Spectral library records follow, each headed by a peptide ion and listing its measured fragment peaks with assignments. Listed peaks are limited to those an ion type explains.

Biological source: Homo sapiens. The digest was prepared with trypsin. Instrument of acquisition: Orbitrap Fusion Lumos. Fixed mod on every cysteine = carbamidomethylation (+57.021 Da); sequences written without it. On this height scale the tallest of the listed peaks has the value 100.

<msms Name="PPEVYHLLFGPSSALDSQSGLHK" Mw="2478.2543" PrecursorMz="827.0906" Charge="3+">
<mz>251.149 266.162 284.172 362.177 418.718 423.222 475.260 541.307 548.794 577.306 586.286 663.837 692.348 695.351 703.858 723.345 739.380 756.400 808.435 836.430 862.429 871.424 921.513 949.511 984.506 1055.543 1096.584 1097.579 1142.576 1153.602 1229.622 1326.661 1365.661 1383.680 1530.743</mz>
<relInt>10.5 14.4 32.8 78.8 82.8 17.9 35.0 20.7 10.0 16.6 33.0 24.5 10.6 19.2 15.0 100.0 26.4 47.2 15.7 48.1 10.2 74.4 10.3 46.7 64.9 38.4 25.8 26.1 34.9 43.1 25.9 37.8 14.4 56.4 25.6</relInt>
<ann>"internal HL" "y2-18" "y2" "b6^2+" "b7^2+" "b4" "b8^2+" "y5" "b9^2+" "b10^2+" "b5" "y13^2+" "y14^2+" "a6" "b13-18^2+" "b6" "y7-17" "y7" "a7" "b7" "b16^2+" "y8" "a8" "b8" "y9" "y10" "b9" "b9 M+1" "y11" "b10" "y12" "y13" "y14-18" "y14" "y15"</ann>
</msms>
Reliability: very strong, 99%

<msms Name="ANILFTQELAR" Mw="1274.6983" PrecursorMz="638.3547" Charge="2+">
<mz>120.080 169.061 175.118 186.087 299.171 488.283 616.341 717.389 864.458 959.526 977.535</mz>
<relInt>18.1 10.7 22.4 60.5 40.6 7.6 10.7 40.4 100.0 6.4 74.8</relInt>
<ann>"Imm-F" "b2-17" "y1" "b2" "b3" "y4" "y5" "y6" "y7" "y8-18" "y8"</ann>
</msms>
Reliability: very strong, 99%

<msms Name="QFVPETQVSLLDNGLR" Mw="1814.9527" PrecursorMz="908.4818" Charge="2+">
<mz>175.119 227.102 248.139 258.123 276.134 357.191 358.177 375.202 456.207 459.267 574.292 687.380 712.385 712.873 721.387 887.495 899.476 986.558 1114.620 1215.667 1344.709 1424.740 1441.765 1540.843</mz>
<relInt>3.6 6.7 20.7 9.9 26.8 10.2 5.6 25.8 5.9 16.6 4.4 4.7 4.9 4.1 9.5 19.2 7.7 13.1 7.3 14.0 5.3 5.9 100.0 7.7</relInt>
<ann>"y1" "internal PE" "a2" "b2-18" "b2" "b3-18" "b3-17" "b3" "internal PETQ" "y4" "y5" "y6" "y13-18^2+" "y13-17^2+" "y13^2+" "y8" "p-18^2+" "y9" "y10" "y11" "y12" "y13-17" "y13" "y14"</ann>
</msms>
Reliability: very strong, 99%

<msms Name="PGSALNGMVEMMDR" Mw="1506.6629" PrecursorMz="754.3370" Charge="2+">
<mz>155.081 158.092 175.118 214.118 224.102 229.118 242.113 273.117 285.156 290.146 295.139 303.112 313.150 398.239 404.161 408.224 417.181 421.185 426.234 523.251 540.278 552.226 580.272 663.256 681.267 745.825 780.337 911.379 968.399 1065.417 1082.440 1178.501 1195.525 1266.562 1336.571 1353.601 1410.618</mz>
<relInt>22.6 4.1 45.9 6.2 16.1 3.4 45.5 6.3 15.8 3.1 33.2 6.9 40.9 22.9 5.1 4.0 3.7 6.6 9.8 6.3 5.3 19.5 5.1 3.7 21.4 5.1 28.5 17.0 83.8 12.8 100.0 5.8 48.4 15.9 4.5 15.0 30.1</relInt>
<ann>"b2" "y1-17" "y1" "a3" "b3-18" "internal VE" "b3" "y2-17" "a4" "y2" "b4-18" "internal NGM" "b4" "a5" "y3-17" "b5-18" "internal GMVE" "y3" "b5" "b6-17" "b6" "y4" "b7-17" "y5-18" "y5" "p-17^2+" "y6" "y7" "y8" "y9-17" "y9" "y10-17" "y10" "y11" "y12-17" "y12" "y13"</ann>
</msms>
Reliability: very strong, 99%